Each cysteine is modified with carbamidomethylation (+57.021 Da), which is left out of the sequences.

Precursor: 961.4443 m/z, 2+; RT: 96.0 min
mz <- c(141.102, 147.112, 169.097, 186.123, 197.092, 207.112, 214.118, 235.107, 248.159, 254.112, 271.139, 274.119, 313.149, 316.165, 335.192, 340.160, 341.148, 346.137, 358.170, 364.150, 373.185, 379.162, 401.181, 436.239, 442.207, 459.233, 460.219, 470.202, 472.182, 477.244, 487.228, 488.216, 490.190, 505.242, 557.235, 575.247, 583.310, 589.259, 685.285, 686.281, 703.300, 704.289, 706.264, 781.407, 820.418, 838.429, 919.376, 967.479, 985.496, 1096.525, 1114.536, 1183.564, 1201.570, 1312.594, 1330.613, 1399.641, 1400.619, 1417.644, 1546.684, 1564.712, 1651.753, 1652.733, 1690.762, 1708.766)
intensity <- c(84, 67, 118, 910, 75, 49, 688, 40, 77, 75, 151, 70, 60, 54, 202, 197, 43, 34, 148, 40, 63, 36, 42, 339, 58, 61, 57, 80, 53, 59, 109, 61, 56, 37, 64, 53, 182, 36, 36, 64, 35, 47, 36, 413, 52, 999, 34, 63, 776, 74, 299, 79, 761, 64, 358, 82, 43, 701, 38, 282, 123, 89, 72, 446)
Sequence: NVGSFSESEFGPTFTSTK (prob. 0.99)
Modifications: none | Formula: C85H124N20O31 | Share of listed intensity explained: 89% | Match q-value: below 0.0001 | Neutral mass: 1920.874 Da | Stretches of unproven order: N1-V2, P12-T13
Identified fragments: 147.112 [y1]; 186.123 [a2]; 197.092 [b2-NH3]; 207.112 [internal-SF-CO]; 214.118 [b2]; 235.107 [internal-SF]; 248.159 [y2]; 254.112 [b3-NH3]; 271.139 [b3]; 335.192 [y3]; 340.160 [b4-H2O]; 341.148 [b4-NH3]; 346.137 [internal-FSE-H2O]; 358.170 [b4]; 364.150 [internal-FSE]; 379.162 [internal-GSFS]; 436.239 [y4]; 477.244 [a5]; 487.228 [b5-H2O]; 488.216 [b5-NH3]; 505.242 [b5]; 575.247 [b6-NH3]; 583.310 [y5]; 703.300 [b7-H2O]; 704.289 [b7-NH3]; 781.407 [y7]; 820.418 [y8-H2O]; 838.429 [y8]; 919.376 [b9-H2O]; 967.479 [y9-H2O]; 985.496 [y9]; 1096.525 [y10-H2O]; 1114.536 [y10]; 1183.564 [y11-H2O]; 1201.570 [y11]; 1312.594 [y12-H2O]; 1330.613 [y12]; 1399.641 [y13-H2O]; 1400.619 [y13-NH3]; 1417.644 [y13]; 1564.712 [y14]; 1651.753 [y15]; 1690.762 [y16-H2O]; 1708.766 [y16]

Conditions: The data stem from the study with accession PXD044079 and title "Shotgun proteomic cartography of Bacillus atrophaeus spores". The origin of the sample is Bacillus atrophaeus ATCC 9372. The sample: strain: ATCC 9372; material: spores; extract: SDS-PAGE single band, trypsin digest. Digestion: trypsin. The peptides were measured on Q Exactive HF.